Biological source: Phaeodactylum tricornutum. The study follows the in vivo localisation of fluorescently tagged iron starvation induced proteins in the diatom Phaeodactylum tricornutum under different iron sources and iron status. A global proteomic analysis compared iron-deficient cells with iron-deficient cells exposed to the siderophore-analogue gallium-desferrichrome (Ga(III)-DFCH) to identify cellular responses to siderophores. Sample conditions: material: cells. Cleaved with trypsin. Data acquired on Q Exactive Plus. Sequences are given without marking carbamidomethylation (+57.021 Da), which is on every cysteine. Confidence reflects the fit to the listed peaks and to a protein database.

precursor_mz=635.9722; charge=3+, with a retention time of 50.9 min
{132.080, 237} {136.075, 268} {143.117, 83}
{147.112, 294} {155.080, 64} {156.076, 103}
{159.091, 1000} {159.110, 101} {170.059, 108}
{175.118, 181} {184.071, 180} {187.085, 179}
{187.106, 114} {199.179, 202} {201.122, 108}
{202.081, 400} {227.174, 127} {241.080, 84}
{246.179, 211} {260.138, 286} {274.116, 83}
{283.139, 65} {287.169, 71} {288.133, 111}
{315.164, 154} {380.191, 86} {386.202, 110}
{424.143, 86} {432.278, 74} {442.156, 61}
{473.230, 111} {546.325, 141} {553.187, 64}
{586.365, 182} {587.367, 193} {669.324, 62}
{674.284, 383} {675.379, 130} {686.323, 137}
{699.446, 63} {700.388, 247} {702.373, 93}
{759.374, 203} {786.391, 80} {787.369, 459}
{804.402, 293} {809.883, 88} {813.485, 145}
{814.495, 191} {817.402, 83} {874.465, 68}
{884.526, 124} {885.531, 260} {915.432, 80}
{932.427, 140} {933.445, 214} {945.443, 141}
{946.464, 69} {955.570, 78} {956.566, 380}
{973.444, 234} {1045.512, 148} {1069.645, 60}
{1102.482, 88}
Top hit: TWDRDLWEEENSVVK
Estimated confidence: 99%
Calculated mass: 1904.8905 Da
Error: +2.3 ppm
Intensity explained: 40%
Organism: Phaeodactylum tricornutum
Order not shown by the fragments: T1-W2, D3-D5, S12-V13
Ion assignments:
147.112	y1
159.091	imm(W)
246.179	y2
260.138	a2
288.133	b2
432.278	y4
546.325	y5
674.284	b5
759.374	a6
786.391	y7-18
787.369	b6
804.402	y7
809.883	y13^2
915.432	y8-18
933.445	y8
973.444	b7
1102.482	b8
Further peaks fit a co-eluting peptide: LLLDDSTPELR, 2+, precursor 636.35. Ions: y1 175.118, b2 227.174, y6 702.373, y7 817.402, y8 932.427, y9 1045.512